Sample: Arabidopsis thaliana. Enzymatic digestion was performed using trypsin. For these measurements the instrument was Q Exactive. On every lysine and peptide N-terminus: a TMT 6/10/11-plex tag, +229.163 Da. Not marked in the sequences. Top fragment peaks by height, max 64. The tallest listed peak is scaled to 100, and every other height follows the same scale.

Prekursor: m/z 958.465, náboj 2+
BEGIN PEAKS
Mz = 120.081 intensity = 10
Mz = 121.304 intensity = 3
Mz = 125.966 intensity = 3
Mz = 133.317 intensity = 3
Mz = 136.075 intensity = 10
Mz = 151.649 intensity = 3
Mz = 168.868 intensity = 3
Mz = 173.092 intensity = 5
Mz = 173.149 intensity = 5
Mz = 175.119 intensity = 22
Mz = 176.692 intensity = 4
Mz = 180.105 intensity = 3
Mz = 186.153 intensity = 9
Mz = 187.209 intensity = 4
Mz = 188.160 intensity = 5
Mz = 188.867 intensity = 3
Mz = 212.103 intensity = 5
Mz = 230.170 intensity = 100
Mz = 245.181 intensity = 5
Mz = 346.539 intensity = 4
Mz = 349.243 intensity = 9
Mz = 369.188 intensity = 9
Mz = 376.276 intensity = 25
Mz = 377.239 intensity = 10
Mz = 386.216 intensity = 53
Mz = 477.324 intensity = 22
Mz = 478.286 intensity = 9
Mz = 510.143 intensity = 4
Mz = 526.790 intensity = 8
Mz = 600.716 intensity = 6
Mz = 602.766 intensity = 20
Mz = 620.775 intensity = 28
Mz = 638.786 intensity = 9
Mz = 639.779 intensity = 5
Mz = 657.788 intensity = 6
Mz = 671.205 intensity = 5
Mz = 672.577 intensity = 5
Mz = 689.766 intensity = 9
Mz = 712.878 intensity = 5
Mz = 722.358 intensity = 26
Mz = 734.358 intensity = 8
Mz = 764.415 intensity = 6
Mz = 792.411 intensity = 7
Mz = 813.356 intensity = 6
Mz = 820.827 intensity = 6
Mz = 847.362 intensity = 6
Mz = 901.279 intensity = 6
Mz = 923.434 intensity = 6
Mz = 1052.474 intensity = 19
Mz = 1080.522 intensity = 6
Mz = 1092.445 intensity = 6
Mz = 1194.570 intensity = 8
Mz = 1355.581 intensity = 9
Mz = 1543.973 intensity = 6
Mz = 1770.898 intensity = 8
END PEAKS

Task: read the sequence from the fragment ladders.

The neutral mass is 1914.915 Da for the 2+ precursor at m/z 958.465.

y-ion series, C-terminus onward, starting at 19.018 (water plus a proton):
y1 376.276: +357.258 = K(+229.16)
y2 477.324: +101.048 = T
y(n) 1080.522: +603.198 = a stretch of undetermined residues
y(n) 1194.570: +114.048 = N
The whole peptide (MH+) lies 721.35 above the last y ion, matching a stretch of undetermined residues

b ions in order from the N-terminus, measured from a proton (1.007):
b1 377.239: +376.232 = F with the terminal +229.16
b2 478.286: +101.047 = T
b4 722.358: +244.072 = maybe D + E, or M(+15.99) + P; order not shown
b6 923.434: +201.076 = maybe N + S; order not shown
b7 1052.474: +129.040 = E

The complement of y 1080.522 lies 87.03 from b 923.434: S
The complement of y 477.324 lies 387.13 from b 1052.474: a stretch of undetermined residues

Reading, N- to C-terminus: FT<244.072>NSE<387.13>TK (unresolved stretches are given as masses).

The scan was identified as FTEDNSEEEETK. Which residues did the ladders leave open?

ED weighs 244.070, for the gap of 244.072.
EEE weighs 387.128, for the gap of 387.13.
Calculated mass 1914.910 Da; observed 1914.915 Da.

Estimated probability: 99%
Matched peaks: imm F = 120.08, whole tag = 230.17, a_1 = 349.24, y_1 = 376.28, b_1 = 377.24, y_2 = 477.32, b_2 = 478.29, b_4 = 722.36, b_6 = 923.43, b_7 = 1052.47, y_7 = 1080.52, y_8 = 1194.57